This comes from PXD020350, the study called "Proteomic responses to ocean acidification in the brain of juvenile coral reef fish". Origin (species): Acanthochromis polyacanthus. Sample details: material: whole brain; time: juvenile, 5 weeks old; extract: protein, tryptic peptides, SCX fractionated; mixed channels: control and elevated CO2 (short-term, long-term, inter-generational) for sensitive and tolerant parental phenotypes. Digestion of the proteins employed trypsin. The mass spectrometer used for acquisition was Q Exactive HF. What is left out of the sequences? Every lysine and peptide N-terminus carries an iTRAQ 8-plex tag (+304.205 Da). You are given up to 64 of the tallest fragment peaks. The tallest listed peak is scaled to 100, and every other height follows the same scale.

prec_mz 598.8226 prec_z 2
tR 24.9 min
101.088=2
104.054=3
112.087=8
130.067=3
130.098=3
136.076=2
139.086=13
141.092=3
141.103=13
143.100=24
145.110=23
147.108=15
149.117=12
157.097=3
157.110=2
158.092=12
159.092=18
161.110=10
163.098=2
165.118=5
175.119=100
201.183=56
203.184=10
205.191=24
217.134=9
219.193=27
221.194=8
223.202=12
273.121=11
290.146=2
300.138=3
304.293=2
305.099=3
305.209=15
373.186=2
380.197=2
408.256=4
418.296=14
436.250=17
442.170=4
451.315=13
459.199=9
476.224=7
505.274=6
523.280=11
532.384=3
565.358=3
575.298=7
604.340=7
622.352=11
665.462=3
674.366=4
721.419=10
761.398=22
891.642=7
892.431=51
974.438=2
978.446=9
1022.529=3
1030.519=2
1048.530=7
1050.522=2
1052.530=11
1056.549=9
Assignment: MSVVWDR
Confidence: high
Modified residues: only the fixed ones
Monoisotopic mass: 1195.6326 Da
Mass error: -1.7 ppm
Matched intensity: 38%
Backbone bonds with an ion: 6 of 6
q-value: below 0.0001
Protein match: Dihydropyrimidinase like 4 (A0A3Q1FNV8)
Precursor neutral mass: 1195.631 Da
Annotated peaks:
y1	175.12
y2	290.15
y3	476.22
y4	575.30
y5	674.37
y6	761.40
b1	436.25
b2	523.28
b3	622.35
b4	721.42
b6	1022.53
y1-18	157.11
y1-17	158.09
y2-17	273.12
y3-17	459.20
b2-18	505.27
b3-18	604.34
a1	408.26
Imm-M	104.05
Imm-R-17	112.09
Imm-W	159.09